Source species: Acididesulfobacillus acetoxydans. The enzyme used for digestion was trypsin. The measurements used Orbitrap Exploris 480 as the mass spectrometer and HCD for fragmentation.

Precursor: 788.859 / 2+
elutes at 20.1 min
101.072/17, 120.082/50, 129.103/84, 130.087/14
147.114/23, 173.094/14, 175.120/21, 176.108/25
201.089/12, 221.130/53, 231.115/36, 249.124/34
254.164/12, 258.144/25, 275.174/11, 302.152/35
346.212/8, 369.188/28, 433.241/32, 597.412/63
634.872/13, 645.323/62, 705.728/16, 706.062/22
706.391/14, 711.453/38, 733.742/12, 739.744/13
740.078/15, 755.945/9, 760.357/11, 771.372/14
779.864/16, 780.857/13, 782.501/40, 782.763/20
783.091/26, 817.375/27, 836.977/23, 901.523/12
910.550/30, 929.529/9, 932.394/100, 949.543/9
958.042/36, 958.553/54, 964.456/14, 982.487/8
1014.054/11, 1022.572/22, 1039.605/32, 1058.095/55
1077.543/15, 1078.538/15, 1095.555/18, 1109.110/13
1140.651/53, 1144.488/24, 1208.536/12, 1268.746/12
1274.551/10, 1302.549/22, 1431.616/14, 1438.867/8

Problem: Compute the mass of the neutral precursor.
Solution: Applying (m/z − 1.00728) × 2 yields 1575.703 Da.

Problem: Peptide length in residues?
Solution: Peptide length = 13 residues.

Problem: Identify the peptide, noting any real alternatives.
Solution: RPDFWDDPDSAQK
Probability correct: 0.99

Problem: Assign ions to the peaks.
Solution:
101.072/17 [imm(Q)], 120.082/50 [imm(F)], 129.103/84 [y1-H2O], 130.087/14 [y1-NH3]
147.114/23 [y1], 173.094/14 [unknown], 175.120/21 [unknown], 176.108/25 [unknown]
201.089/12 [unknown], 221.130/53 [unknown], 231.115/36 [unknown], 249.124/34 [unknown]
254.164/12 [b2], 258.144/25 [y2-NH3], 275.174/11 [y2], 302.152/35 [unknown]
346.212/8 [y3], 369.188/28 [b3], 433.241/32 [y4], 597.412/63 [unknown]
634.872/13 [unknown], 645.323/62 [y6], 705.728/16 [unknown], 706.062/22 [unknown]
706.391/14 [unknown], 711.453/38 [unknown], 733.742/12 [unknown], 739.744/13 [unknown]
740.078/15 [unknown], 755.945/9 [unknown], 760.357/11 [y7], 771.372/14 [unknown]
779.864/16 [prec-H2O++], 780.857/13 [unknown], 782.501/40 [unknown], 782.763/20 [unknown]
783.091/26 [unknown], 817.375/27 [b6], 836.977/23 [unknown], 901.523/12 [unknown]
910.550/30 [unknown], 929.529/9 [unknown], 932.394/100 [b7], 949.543/9 [unknown]
958.042/36 [unknown], 958.553/54 [unknown], 964.456/14 [unknown], 982.487/8 [unknown]
1014.054/11 [unknown], 1022.572/22 [unknown], 1039.605/32 [unknown], 1058.095/55 [unknown]
1077.543/15 [unknown], 1078.538/15 [unknown], 1095.555/18 [unknown], 1109.110/13 [unknown]
1140.651/53 [unknown], 1144.488/24 [b9], 1208.536/12 [y10], 1268.746/12 [unknown]
1274.551/10 [a11], 1302.549/22 [b11], 1431.616/14 [unknown], 1438.867/8 [unknown]
Another precursor seems to contribute: FTAEGGKYAGLKTEQANPVILR/3 at m/z 788.43, with y1 = 175.12; b2 = 249.12; y5 = 597.41; y6 = 711.45; y7 = 782.50; y8 = 910.55; y9 = 1039.61; b11 = 1095.56; y10 = 1140.65; y11 = 1268.75